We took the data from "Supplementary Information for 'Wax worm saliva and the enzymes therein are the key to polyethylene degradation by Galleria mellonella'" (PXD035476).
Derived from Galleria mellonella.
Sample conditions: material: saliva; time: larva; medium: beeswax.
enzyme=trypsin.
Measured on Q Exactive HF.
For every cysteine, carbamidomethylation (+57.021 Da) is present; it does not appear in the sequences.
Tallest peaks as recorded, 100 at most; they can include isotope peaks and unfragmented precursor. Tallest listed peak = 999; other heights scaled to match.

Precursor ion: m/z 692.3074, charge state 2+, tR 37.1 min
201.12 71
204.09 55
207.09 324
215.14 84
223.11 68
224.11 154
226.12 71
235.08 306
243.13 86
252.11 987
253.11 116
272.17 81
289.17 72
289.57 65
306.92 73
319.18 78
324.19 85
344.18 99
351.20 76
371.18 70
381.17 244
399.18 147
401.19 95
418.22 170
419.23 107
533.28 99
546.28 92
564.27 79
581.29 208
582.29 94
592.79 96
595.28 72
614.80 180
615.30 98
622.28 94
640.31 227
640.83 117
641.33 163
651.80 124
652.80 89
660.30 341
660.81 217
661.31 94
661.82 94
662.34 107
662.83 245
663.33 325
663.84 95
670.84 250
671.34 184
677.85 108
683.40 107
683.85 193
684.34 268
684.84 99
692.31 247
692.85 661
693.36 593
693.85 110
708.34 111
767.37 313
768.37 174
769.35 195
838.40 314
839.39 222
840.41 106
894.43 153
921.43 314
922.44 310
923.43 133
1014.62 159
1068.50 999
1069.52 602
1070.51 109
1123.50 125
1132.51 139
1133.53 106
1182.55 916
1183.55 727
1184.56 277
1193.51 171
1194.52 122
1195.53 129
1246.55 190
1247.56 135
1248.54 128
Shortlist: {"HNFM[Oxidation]AWYGWR": "99%"}
Mods: oxidation on M4
Chemical formula: C66H82N18O14S
Theoretical neutral mass: 1382.5979 Da
Backbone bonds with an ion: 7 of 9
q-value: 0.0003
Residues whose order the peaks leave open: G8-R10
Fragment matches: 224.11 a2 | 235.08 b2-NH3 | 252.11 b2 | 253.11 b2 isotope | 344.18 y2-NH3 | 371.18 a3 | 381.17 b3-H2O | 399.18 b3 | 401.19 y3-NH3 | 418.22 y3 | 564.27 y4-NH3 | 581.29 y4 | 582.29 y4 isotope | 660.30 p-CH4SO^2+ | 660.81 p-CH4SO^2+ isotope | 661.31 p-CH4SO^2+ 2nd isotope | 661.82 p-CH4SO^2+ 3rd isotope | 692.31 p^2+ | 767.37 y5 | 768.37 y5 isotope | 838.40 y6 | 921.43 y7-CH4SO | 922.44 y7-CH4SO isotope | 1068.50 y8-CH4SO | 1069.52 y8-CH4SO isotope | 1070.51 y8-CH4SO 2nd isotope | 1132.51 y8 | 1182.55 y9-CH4SO | 1183.55 y9-CH4SO isotope | 1184.56 y9-CH4SO 2nd isotope | 1246.55 y9 | 1247.56 y9 isotope